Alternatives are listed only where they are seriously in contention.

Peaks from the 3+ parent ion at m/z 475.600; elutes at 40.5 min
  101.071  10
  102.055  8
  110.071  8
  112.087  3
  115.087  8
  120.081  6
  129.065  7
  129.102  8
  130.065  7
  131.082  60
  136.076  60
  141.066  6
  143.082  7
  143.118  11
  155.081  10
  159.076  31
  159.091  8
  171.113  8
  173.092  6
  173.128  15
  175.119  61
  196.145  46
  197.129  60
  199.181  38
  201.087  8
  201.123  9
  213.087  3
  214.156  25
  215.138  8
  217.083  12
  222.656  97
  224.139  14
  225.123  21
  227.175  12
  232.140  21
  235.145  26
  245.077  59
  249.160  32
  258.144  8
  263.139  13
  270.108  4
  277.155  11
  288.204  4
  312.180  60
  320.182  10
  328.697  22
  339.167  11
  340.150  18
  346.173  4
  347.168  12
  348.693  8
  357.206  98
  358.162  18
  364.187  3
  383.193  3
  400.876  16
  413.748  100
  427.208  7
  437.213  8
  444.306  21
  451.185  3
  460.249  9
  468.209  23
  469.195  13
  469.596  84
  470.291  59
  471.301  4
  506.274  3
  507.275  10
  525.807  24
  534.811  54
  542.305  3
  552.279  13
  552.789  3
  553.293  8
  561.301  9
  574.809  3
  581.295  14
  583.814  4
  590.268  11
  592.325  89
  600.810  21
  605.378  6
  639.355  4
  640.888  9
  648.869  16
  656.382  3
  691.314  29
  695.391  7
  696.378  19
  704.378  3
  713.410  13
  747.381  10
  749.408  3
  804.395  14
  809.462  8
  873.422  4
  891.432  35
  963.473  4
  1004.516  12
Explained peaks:
m/z 413.748: y7²⁺
m/z 357.206: y6²⁺
m/z 222.656: y3²⁺
m/z 592.325: y10²⁺
m/z 469.596: precursor-H2O³⁺
m/z 175.119: y1
m/z 245.077: int DE
m/z 470.291: y8²⁺
m/z 534.811: y9²⁺
m/z 199.181: int IL-CO
m/z 214.156: a2
m/z 525.807: y9-H2O²⁺
m/z 468.209: b4-H2O
m/z 328.697: y5²⁺
m/z 225.123: b2-NH3
m/z 444.306: y3
m/z 696.378: y6-NH3
m/z 358.162: int LDE
m/z 340.150: b3-NH3
m/z 648.869: y11²⁺
m/z 581.295: b5-H2O
m/z 224.139: b2-H2O
m/z 713.410: y6
m/z 469.195: b4-NH3
m/z 227.175: int IL
m/z 217.083: int DE-CO
m/z 143.118: int LG-CO
m/z 339.167: b3-H2O
m/z 320.182: y5-NH3²⁺
m/z 155.081: int GP
m/z 101.071: a1
m/z 809.462: y7-NH3
m/z 348.693: y6-NH3²⁺
m/z 102.055: Imm-E
m/z 171.113: int LG
m/z 695.391: y6-H2O
m/z 963.473: b9-H2O
m/z 583.814: y10-NH3²⁺
m/z 270.108: int GPD
m/z 639.355: y5-NH3
m/z 112.087: Imm-R-NH3
m/z 383.193: int LGPD
m/z 542.305: y4-NH3
m/z 656.382: y5
m/z 213.087: int PD
Top hit: QLDEILGPDIRR
Confidence: 99%
Mods: none | Elemental formula: C61H105N19O20 | Intensity explained: 58% | Observed mass: 1423.778 Da | Order not shown by the fragments: P8-D9, I10-R11
Probably mixed in: SAVYLSLTYDHR, 3+, precursor 475.58. Ions: b2 159.076, b3 258.144, y2 312.180, y3 427.208, y4 590.268, y5 691.314, y6 804.395, y7 891.432, y8 1004.516

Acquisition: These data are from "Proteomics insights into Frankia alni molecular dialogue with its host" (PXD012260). Sample from Frankia alni ACN14a. Sample conditions: strain: ACN14a. The protease used was trypsin. The instrument was Q Exactive.